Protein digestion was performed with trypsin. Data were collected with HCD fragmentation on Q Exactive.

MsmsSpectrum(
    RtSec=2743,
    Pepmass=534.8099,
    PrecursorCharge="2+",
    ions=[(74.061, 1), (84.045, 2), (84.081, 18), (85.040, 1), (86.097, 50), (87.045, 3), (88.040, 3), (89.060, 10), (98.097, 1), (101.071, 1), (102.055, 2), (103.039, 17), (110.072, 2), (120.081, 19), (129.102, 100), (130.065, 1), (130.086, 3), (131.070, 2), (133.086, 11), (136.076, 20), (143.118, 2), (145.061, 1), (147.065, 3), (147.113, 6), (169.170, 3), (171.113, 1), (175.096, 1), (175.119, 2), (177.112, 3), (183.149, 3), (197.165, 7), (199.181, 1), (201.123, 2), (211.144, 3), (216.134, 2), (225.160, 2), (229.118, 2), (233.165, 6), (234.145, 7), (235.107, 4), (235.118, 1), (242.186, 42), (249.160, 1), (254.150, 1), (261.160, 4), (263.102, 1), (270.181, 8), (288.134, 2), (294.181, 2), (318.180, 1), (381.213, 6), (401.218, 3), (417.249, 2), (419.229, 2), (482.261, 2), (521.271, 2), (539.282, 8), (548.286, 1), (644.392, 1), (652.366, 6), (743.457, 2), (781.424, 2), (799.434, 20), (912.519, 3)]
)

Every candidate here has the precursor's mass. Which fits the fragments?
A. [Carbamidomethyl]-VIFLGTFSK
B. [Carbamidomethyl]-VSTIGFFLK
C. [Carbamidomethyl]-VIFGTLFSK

Which one? A, [Carbamidomethyl]-VIFLGTFSK. Matched b and y ions per candidate: 10 for A, 2 for B and 8 for C.

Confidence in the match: 0.90
Marked peaks:
74.061,imm. T
84.081,imm. K-NH3
86.097,imm. L/I
120.081,imm. F
129.102,a1
130.086,y1-NH3
143.118,internal LG-CO
147.113,y1
171.113,internal LG
216.134,y2-H2O
233.165,internal IF-CO
234.145,y2
235.107,internal FS
242.186,a2
261.160,internal IF
270.181,b2
318.180,internal FLG
381.213,y3
417.249,b3
419.229,internal FLGT
482.261,y4
521.271,y5-H2O
539.282,y5
652.366,y6
781.424,y7-H2O
799.434,y7
912.519,y8